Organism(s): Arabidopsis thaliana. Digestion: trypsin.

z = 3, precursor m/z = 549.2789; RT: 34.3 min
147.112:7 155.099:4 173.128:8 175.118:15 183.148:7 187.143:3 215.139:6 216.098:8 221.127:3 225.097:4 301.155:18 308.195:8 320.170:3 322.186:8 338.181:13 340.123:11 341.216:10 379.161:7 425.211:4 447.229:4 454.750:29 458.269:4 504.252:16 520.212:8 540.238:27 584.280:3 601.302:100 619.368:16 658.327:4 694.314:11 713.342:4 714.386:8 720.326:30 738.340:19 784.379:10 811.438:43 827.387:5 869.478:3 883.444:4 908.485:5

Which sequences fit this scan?
SIHSDPTPPLPGNASR
Conf.: 99%

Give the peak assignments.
{"173.13": "a2", "175.12": "y1", "225.10": "HS internal", "301.16": "y6(2+)", "308.20": "PPL internal", "320.17": "b3-H2O", "338.18": "b3", "340.12": "HSD internal", "425.21": "b4", "447.23": "y4", "454.75": "y9(2+)", "504.25": "y5", "540.24": "b5", "584.28": "y6-NH3", "601.30": "y6", "714.39": "y7", "720.33": "b7-H2O", "738.34": "b7", "811.44": "y8", "908.49": "y9"}